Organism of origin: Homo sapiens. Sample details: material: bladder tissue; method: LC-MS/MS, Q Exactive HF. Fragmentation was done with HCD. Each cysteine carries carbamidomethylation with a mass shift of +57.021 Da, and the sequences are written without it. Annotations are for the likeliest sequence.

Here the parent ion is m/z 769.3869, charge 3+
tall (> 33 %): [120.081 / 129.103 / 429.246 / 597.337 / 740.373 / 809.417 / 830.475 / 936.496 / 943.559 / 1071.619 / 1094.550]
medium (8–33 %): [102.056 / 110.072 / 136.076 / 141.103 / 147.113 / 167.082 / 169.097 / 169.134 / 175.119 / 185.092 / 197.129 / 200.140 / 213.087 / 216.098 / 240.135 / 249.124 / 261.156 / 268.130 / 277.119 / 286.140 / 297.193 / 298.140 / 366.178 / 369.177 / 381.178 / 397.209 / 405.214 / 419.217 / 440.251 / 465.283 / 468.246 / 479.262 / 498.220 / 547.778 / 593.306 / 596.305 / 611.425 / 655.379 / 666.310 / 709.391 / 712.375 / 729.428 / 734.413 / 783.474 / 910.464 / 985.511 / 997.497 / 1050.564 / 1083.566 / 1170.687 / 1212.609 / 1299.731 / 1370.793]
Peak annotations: 102.056 -> imm(E); 110.072 -> imm(H); 120.081 -> imm(F); 141.103 -> int(PA-CO); 167.082 -> int(PS-H2O); 169.097 -> int(PA); 169.134 -> int(PV-CO); 185.092 -> int(PS); 197.129 -> int(PV); 200.140 -> int(AK); 213.087 -> int(PD); 240.135 -> b4(2+); 249.124 -> int(FE-CO); 261.156 -> y2; 268.130 -> int(PST-H2O); 277.119 -> int(FE); 286.140 -> int(PST); 297.193 -> int(PAK); 366.178 -> b3; 381.178 -> int(PDPA); 405.214 -> y8(2+); 419.217 -> b7(2+); 429.246 -> y4; 465.283 -> int(PAPAK); 479.262 -> b4; 498.220 -> int(PSTPD); 547.778 -> y11(2+); 593.306 -> b5; 597.337 -> y6; 712.375 -> a6; 740.373 -> b6; 809.417 -> y8; 910.464 -> y9; 936.496 -> b8; 997.497 -> y10; 1083.566 -> b9; 1094.550 -> y11; 1212.609 -> b10
Call: LDHINFPVFEPSTPDPAPAKN
Match confidence: 99%
PTMs: none; Elemental formula: C106H156N26O32; Calculated mass: 2305.1379 Da; Intensity explained: 67%; Cleavages seen: 14 of 20; Protein's organism: Homo sapiens; Observed mass: 2305.139 Da; Residues whose order the peaks leave open: L1-H3, P14-D15, P16-A17, P18-A19, K20-N21